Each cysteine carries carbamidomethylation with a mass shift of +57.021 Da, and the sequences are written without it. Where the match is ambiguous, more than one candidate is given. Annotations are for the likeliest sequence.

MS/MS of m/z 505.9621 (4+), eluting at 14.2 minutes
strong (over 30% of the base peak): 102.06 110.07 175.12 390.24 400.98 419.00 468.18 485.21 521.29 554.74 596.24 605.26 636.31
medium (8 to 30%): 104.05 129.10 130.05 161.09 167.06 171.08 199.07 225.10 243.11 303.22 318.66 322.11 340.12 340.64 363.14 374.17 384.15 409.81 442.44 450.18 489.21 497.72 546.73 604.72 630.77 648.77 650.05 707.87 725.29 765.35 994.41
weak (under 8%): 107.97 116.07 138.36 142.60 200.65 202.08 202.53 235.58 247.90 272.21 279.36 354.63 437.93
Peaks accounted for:
  175.12 y1
  303.22 y2
  390.24 y3
  521.29 y4
  636.31 y5
  318.66 y5++
  765.35 y6
  994.41 y8
  497.72 y8++
  554.74 y9++
  605.26 y10++
  648.77 y11++
  340.12 b3
  468.18 b4
  596.24 b5
  725.29 b6
  363.14 b6++
  374.17 y6-H2O++
  489.21 y8-NH3++
  322.11 b3-H2O
  450.18 b4-H2O
  354.63 b6-NH3++
  225.10 int. SH
  102.06 imm E
  104.05 imm M
  110.07 imm H
Rank 1: DSHQQESTNNDEDMSKR
Confidence: 0.99
Theoretical neutral mass: 2019.8188 Da; Precursor error: +0.2 ppm; Intensity explained: 60%; Backbone bonds with an ion: 13 of 16; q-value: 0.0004; Protein match: Proenkephalin-A (Penk, P22005); Taxon: Mus musculus; Observed mass: 2019.819 Da; Order taken from the database: D1-H3, N10-D11

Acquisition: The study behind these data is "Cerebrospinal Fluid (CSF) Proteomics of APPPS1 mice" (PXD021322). Sample from Mus musculus. Recorded for this sample: material: cerebrospinal fluid; time: adult. enzyme=trypsin. How were the spectra acquired? On Q Exactive, using HCD.